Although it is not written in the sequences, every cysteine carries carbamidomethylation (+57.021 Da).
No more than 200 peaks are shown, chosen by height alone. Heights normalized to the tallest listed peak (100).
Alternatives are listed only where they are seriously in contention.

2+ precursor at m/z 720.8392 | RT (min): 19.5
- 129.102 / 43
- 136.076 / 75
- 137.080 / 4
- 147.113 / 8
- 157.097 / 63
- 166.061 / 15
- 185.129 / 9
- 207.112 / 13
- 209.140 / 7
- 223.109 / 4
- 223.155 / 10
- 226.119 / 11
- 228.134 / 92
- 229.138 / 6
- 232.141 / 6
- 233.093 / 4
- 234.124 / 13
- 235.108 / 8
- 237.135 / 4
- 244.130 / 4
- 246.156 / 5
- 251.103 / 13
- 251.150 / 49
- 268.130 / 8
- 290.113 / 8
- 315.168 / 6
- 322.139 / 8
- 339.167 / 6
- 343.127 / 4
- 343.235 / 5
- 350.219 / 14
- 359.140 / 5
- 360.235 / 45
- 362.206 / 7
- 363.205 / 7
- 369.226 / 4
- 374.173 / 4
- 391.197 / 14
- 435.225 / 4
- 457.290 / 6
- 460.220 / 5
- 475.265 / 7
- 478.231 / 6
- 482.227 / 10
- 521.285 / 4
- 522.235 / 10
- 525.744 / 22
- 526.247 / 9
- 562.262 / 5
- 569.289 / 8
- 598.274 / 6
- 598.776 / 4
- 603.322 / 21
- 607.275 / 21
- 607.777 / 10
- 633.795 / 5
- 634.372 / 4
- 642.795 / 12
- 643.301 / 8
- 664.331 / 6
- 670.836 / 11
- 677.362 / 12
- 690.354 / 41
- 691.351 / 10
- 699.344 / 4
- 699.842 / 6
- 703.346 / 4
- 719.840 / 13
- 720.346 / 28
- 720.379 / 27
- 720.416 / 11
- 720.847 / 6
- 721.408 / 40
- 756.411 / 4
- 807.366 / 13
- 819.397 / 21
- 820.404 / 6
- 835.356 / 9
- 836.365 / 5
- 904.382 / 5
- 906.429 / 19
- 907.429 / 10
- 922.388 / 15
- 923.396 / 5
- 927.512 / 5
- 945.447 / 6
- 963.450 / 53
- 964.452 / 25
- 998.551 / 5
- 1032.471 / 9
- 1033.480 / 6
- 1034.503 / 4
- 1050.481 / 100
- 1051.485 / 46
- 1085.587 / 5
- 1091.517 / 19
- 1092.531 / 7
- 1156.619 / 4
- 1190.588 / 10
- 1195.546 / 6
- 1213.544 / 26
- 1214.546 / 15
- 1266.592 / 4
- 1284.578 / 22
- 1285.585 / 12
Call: (+43.01)-LAYSGSESGADGRK (99%)
Calculated mass: 1439.6641 Da
Error: -0.2 ppm
Share of listed intensity explained: 64%
Backbone bonds with an ion: 11 of 13
Labelled peaks: 129.102 a1; 136.076 Y immonium; 137.080 Y immonium M+1; 147.113 y1; 157.097 b1; 207.112 int. AY-CO; 223.109 int. YS-CO; 228.134 b2; 229.138 b2 M+1; 233.093 int. YS-H2O; 235.108 int. AY; 251.103 int. YS; 322.139 int. AYS; 360.235 y3; 391.197 b3; 460.220 b4-H2O; 475.265 y4; 478.231 b4; 482.227 y10++; 525.744 y11++; 526.247 y11++ M+1; 598.274 y12-H2O++; 598.776 y12-H2O++ M+1; 603.322 y6; 607.275 y12++; 607.777 y12++ M+1; 633.795 y13-H2O++; 642.795 y13++; 643.301 y13++ M+1; 690.354 y7; 691.351 y7 M+1; 819.397 y8; 820.404 y8 M+1; 906.429 y9; 907.429 y9 M+1; 945.447 y10-H2O; 963.450 y10; 964.452 y10 M+1; 1032.471 y11-H2O; 1033.480 y11-H2O M+1; 1050.481 y11; 1051.485 y11 M+1; 1213.544 y12; 1214.546 y12 M+1; 1284.578 y13; 1285.585 y13 M+1

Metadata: Sample species: Homo sapiens. Recorded for this sample: clinical group: histologically normal; time: adult; material: monocytes; extract: basic reversed-phase peptide fractionation; method: basic reversed-phase fractionation, LTQ Orbitrap Elite; fraction: 14. Digestion was done with trypsin. Ion dissociation was performed by HCD.